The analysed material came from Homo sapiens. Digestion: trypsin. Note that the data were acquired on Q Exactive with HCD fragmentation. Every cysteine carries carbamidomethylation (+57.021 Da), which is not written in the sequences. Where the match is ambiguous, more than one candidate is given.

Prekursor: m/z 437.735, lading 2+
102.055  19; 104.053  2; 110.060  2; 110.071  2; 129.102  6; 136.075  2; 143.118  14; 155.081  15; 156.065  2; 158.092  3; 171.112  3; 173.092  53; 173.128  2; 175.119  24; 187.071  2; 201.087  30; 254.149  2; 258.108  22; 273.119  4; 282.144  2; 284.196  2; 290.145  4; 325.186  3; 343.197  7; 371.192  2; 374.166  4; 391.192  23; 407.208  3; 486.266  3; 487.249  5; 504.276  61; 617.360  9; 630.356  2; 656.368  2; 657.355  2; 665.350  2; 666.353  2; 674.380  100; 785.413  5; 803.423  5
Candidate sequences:
  AEGILTDR (confidence 99%)
Intensity explained: 89% | Cleavages seen: 7 of 7 | From protein: Titin (TTN, Q8WZ42) | Position in protein: 26071-26078 | Measured neutral mass: 873.455 Da | Residues the ladder does not order: none
Ion assignments:
102.055  19 (imm(E)); 104.053  2 (none); 110.060  2 (none); 110.071  2 (none); 129.102  6 (none); 136.075  2 (none); 143.118  14 (GI-CO internal); 155.081  15 (none); 156.065  2 (none); 158.092  3 (y1-NH3); 171.112  3 (GI internal); 173.092  53 (a2); 173.128  2 (none); 175.119  24 (y1); 187.071  2 (EG internal); 201.087  30 (b2); 254.149  2 (none); 258.108  22 (b3); 273.119  4 (y2-NH3); 282.144  2 (none); 284.196  2 (GIL internal); 290.145  4 (y2); 325.186  3 (none); 343.197  7 (a4); 371.192  2 (b4); 374.166  4 (y3-NH3); 391.192  23 (y3); 407.208  3 (none); 486.266  3 (y4-H2O); 487.249  5 (y4-NH3); 504.276  61 (y4); 617.360  9 (y5); 630.356  2 (none); 656.368  2 (y6-H2O); 657.355  2 (y6-NH3); 665.350  2 (none); 666.353  2 (none); 674.380  100 (y6); 785.413  5 (y7-H2O); 803.423  5 (y7)